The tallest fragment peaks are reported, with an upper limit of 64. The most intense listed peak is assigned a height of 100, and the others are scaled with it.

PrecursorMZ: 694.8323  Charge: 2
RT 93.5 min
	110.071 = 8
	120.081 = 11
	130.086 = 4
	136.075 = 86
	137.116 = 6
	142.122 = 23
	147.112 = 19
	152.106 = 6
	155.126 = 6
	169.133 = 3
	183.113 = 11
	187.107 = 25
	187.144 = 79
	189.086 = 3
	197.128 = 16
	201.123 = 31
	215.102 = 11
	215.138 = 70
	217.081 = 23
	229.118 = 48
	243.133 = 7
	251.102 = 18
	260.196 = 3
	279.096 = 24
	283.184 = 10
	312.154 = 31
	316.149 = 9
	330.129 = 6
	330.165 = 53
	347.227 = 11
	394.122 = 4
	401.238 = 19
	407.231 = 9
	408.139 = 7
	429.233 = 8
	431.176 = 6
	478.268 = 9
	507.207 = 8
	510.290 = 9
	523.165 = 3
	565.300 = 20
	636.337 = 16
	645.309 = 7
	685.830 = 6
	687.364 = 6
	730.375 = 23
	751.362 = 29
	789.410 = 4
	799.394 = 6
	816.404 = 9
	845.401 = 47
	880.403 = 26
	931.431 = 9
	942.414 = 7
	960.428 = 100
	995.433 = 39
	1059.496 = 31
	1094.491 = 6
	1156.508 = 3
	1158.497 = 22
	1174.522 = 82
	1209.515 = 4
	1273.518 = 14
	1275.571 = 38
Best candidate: ITDVDN[+0.9840]GYYTVK (near certain, 99%)
Modified residues: deamidation on N6
Monoisotopic mass: 1387.6507 Da
Precursor mass error: -0.5 ppm
Explained intensity: 67%
Bond coverage: 9 of 11
Protein: Zinc finger CCCH-type with G patch domain-containing protein (ZGPAT, Q8N5A5)
Location: 238-249
Protein's organism: Homo sapiens
Observed mass: 1387.650 Da
Order not fixed by the main ion series: G7-Y8, T10-V11
Fragment matches: y1 = 147.112, y3 = 347.227, y4 = 510.290, y6 = 730.375, y7 = 845.401, y8 = 960.428, y9 = 1059.496, y10 = 1174.522, y11 = 1275.571, b2 = 215.138, b3 = 330.165, b4 = 429.233, y1-NH3 = 130.086, y8-H2O = 942.414, y10-H2O = 1156.508, b2-H2O = 197.128, b3-H2O = 312.154, a2 = 187.144, a4 = 401.238, p-H2O^2 = 685.830, TV-H2O internal = 183.113, DV-CO internal = 187.107, TD-CO internal = 189.086, TV internal = 201.123, DV internal = 215.102, TD internal = 217.081, TDV internal = 316.149, DVD internal = 330.129, TDVD internal = 431.176, immonium Y = 136.075

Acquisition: Biological source: Homo sapiens. Recorded for this sample: material: cells; strain: 143B.TK- and its rho0 derivative (mixed); method: SILAC labelling, Q Exactive; silac mix: rho0 cells versus parental 143B.TK- cells; fraction: pH 6. Peptides were produced with trypsin as the protease. Spectra were acquired by HCD fragmentation.